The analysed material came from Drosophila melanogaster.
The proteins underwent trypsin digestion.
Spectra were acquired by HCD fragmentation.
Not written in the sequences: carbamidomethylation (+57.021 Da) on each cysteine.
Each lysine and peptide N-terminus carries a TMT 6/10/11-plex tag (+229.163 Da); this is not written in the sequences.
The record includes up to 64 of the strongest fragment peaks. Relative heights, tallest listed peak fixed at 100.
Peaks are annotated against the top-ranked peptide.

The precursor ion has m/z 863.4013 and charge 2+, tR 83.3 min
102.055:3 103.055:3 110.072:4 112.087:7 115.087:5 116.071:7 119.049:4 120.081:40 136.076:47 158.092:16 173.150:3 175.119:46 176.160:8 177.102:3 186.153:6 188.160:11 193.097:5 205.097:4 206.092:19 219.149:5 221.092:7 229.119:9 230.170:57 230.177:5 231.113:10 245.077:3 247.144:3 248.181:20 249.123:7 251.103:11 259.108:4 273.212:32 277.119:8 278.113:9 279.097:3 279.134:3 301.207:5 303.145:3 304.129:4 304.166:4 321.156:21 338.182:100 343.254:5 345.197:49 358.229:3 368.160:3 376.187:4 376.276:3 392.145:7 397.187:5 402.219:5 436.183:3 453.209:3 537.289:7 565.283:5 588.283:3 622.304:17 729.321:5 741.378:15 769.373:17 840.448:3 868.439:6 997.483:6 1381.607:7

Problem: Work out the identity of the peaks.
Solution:
y1 175.119
y2 338.182
y3 453.209
y5 729.321
y11 1381.607
b1 345.197
b2 402.219
b3 565.283
b4 622.304
b5 769.373
b6 868.439
b7 997.483
y1-17 158.092
y2-17 321.156
y3-17 436.183
a3 537.289
a5 741.378
a6 840.448
internal GF-28 177.102
internal GY-28 193.097
internal GF 205.097
internal FV-28 219.149
internal GY 221.092
internal VE 229.119
internal ED 245.077
internal FV 247.144
internal EF-28 249.123
internal DY-28 251.103
internal EF-18 259.108
internal EF 277.119
internal GYG 278.113
internal DY 279.097
internal GFV 304.166
internal YGF 368.160
internal FVE 376.187
internal FED 392.145
E immonium 102.055
R-17 immonium 112.087
F immonium 120.081
Y immonium 136.076
tag ion 230.170

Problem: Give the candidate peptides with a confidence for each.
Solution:
1. N[+0.9840]GYGFVEFEDYR, probability 99%